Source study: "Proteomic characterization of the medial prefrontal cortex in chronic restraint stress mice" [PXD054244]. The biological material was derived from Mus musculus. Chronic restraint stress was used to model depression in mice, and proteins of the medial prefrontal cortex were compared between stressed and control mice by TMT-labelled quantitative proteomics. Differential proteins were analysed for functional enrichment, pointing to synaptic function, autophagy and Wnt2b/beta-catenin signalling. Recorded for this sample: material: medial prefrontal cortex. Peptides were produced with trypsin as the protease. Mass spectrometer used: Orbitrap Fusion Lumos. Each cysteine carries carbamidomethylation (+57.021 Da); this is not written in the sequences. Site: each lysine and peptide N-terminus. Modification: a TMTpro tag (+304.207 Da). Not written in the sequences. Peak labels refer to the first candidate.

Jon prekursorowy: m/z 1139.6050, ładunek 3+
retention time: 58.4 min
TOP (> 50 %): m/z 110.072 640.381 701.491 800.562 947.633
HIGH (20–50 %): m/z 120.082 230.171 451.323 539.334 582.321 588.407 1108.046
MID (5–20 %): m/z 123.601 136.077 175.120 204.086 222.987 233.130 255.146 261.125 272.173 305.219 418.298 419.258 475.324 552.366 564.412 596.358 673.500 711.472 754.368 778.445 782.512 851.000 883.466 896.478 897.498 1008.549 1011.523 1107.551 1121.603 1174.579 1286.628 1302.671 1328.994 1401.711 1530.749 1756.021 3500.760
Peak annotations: 175.12 y1+ +R | 272.17 y2+ +P | 539.33 y5+ +PVA | 640.38 y6+ +T | 883.47 y8+ +QD | 1011.52 y9+ +Q | 1174.58 y10+ +Y | 1302.67 y11+ +Q | 1401.71 y12+ +V | 1530.75 y13+ +E | 418.30 b1+ +L | 475.32 b2+ +G | 588.41 b3+ +L | 701.49 b4+ +L | 800.56 b5+ +V | 947.63 b6+ +F | 851.00 b12++ | 1008.55 b14++ +WE | 255.15 y2-NH3+ | 673.50 a4+ | 233.13 internal PY-CO | 261.13 internal PY | 110.07 Imm-H | 120.08 Imm-F | 136.08 Imm-Y
Candidate peptides: {"LGLLVFPYLHQDWEVQYQQDTPVAPR": "very strong"}
Molecular formula: C154[13C]7H239N37[15N]2O43 | Precursor mass error: +1.2 ppm | Intensity explained: 66% | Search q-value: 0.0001 | From protein: Protein YIF1B (Yif1b, Q9CX30) | Position in protein: 121-146 | Taxon: Mus musculus | Measured neutral mass: 3415.793 Da | Residues whose order the peaks leave open: P7-D12, Q19-D20, P22-A24